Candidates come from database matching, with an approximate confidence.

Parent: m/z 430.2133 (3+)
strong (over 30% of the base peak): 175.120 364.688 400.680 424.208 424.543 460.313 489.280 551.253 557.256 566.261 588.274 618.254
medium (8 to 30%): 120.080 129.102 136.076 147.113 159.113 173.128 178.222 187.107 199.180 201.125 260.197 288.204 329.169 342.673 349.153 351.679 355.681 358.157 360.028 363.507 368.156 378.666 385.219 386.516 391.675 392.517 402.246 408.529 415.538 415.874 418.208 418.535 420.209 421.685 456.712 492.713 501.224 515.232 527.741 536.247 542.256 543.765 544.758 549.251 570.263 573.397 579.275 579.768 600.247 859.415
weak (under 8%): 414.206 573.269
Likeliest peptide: LSFVTVDSNLR plus a calcium ion in place of two protons (+37.947 Da), site not determined
Assignment confidence: 90%
From protein: Alpha-2-macroglobulin (A2M, Q7SIH1); Location: 350-360; Species: Bos taurus
Fragment annotation:
120.080 imm(F)
173.128 a2
175.120 y1
201.125 b2
288.204 y2
363.507 y9+++
385.219 y3-NH3
392.517 y10+++
402.246 y3
421.685 y7++
424.208 precursor-H2O+++
424.543 precursor-NH3+++
489.280 y4
536.247 y9-NH3++
544.758 y9++
588.274 y10++

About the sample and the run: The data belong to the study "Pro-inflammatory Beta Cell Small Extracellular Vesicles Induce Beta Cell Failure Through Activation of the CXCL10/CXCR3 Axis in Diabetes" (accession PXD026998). Origin (species): Mus musculus. Conditions of this sample: strain: MIN6; material: small extracellular vesicles from beta cells. Proteins were proteolysed with trypsin. Data were collected with HCD fragmentation on Orbitrap Fusion Lumos.